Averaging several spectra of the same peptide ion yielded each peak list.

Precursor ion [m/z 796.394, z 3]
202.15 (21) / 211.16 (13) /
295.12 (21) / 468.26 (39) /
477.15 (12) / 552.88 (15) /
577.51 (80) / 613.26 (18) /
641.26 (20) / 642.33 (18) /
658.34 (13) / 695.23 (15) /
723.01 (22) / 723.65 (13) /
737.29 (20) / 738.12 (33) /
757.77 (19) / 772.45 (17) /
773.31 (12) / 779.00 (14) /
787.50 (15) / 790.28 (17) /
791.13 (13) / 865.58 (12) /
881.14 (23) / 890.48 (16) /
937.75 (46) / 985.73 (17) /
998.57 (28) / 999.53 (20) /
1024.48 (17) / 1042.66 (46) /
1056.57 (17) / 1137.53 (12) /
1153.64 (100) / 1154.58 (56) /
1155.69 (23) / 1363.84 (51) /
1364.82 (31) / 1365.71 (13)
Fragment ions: 658.34 [y5] | 985.73 [y8 +NNV] | 1056.57 [y9 +A] | 1153.64 [y10 +P] | 577.51 [y10++] | 1363.84 [y12 +PL] | 211.16 [b4++] | 641.26 [b6 +GY] | 738.12 [b7 +P] | 1024.48 [b10 +QSA] | 1042.66 [b20++] | 613.26 [a6] | 1154.58 [y10 isotope] | 1364.82 [y12 isotope]
Best hit: M(ox)DASGYPQSAPLPANNVLQIER (confidence 90%)
Molecular formula: C102H163N29O35S
Explained intensity: 51%
Cleavages seen: 9 of 21
Protein: Alpha-2-macroglobulin (yfhM, P76578)
Residues: 1488-1509
Protein's organism: Escherichia coli

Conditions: Sample origin: Escherichia coli. The spectra were recorded with HCD fragmentation. Fragment m/z values are accurate only to about 0.5.